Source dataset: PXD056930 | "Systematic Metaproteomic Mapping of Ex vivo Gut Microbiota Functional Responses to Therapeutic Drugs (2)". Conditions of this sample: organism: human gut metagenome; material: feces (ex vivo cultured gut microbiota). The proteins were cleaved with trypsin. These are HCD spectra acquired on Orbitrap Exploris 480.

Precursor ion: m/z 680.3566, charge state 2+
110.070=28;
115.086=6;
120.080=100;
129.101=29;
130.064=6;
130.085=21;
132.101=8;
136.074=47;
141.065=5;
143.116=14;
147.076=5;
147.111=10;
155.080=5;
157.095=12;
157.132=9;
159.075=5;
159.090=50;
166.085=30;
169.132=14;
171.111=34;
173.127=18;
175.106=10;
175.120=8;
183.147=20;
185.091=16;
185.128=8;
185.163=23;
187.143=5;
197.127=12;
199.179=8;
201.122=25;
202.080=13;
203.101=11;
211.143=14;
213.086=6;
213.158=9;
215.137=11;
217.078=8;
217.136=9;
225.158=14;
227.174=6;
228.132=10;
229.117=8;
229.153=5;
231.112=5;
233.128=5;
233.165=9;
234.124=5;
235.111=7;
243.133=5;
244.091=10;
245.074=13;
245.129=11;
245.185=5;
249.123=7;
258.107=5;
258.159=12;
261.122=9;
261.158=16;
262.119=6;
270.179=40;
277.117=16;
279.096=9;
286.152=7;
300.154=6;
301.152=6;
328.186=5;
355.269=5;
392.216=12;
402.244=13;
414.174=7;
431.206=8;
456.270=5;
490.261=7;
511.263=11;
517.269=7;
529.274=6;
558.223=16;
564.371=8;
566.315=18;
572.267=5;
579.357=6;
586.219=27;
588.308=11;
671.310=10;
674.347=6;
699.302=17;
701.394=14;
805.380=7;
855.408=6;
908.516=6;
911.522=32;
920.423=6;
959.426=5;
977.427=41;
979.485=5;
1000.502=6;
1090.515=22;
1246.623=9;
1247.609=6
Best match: LGVIGDFEHPYL (prob. 90%)
Mods: none | Elemental formula: C65H94N14O18 | Monoisotopic mass: 1358.6871 Da | Mass error: +8.5 ppm | Intensity explained: 29% | Backbone bonds with an ion: 7 of 11 | Neutral mass: 1358.699 Da | Specificity: one end was not made by the enzyme | Order taken from the database: L1-G2, G5-D6, F7-E8, P10-Y11
Labelled peaks:
110.070	Imm-H
120.080	Imm-F
132.101	y_1+
136.074	Imm-Y
143.116	a_2+
171.111	b_2+
270.179	b_3+
392.216	y_3+
414.174	int FEH
511.263	y_4-H2O+
529.274	y_4+
805.380	y_6+
959.426	y_8-H2O+
977.427	y_8+
1090.515	y_9+